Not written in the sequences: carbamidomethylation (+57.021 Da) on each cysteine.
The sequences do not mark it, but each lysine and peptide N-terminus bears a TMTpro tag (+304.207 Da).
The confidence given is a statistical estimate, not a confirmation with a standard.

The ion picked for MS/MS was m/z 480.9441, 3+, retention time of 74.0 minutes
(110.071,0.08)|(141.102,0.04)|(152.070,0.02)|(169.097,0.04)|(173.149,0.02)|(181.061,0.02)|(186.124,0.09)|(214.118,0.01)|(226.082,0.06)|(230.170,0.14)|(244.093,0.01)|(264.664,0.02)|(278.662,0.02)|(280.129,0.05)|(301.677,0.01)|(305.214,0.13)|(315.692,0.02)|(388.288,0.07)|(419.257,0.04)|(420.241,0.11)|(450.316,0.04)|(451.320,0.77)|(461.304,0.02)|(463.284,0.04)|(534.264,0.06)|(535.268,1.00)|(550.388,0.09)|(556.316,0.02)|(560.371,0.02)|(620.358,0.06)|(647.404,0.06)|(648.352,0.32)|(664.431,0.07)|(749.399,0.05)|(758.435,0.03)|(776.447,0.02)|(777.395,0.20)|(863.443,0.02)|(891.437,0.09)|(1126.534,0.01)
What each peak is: 451.320 y1 +K, 550.388 y2 +V, 664.431 y3 +N, 420.241 b1 +D, 535.268 b2 +D, 648.352 b3 +L, 777.395 b4 +E, 891.437 b5 +N, 647.404 y3-NH3, 776.447 y4-NH3, 620.358 a3, 749.399 a4, 863.443 a5, 186.124 internal NV-CO, 214.118 internal NV, 226.082 internal EN-H2O, 244.093 internal EN, 305.214 tag ion
Proposed peptides: {"DDLENVK": "99%"}
Modifications: only the fixed ones | Elemental formula: C50[13C]14H107N11[15N]4O21 | Calculated monoisotopic mass: 1439.8117 Da | Precursor error: -0.9 ppm | Matched intensity: 79% | Precursor neutral mass: 1439.810 Da

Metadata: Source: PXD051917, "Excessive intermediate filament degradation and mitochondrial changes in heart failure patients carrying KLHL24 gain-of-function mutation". The sample comes from Homo sapiens. The digesting enzyme was trypsin. MS/MS on Orbitrap Exploris 480, fragmentation by HCD.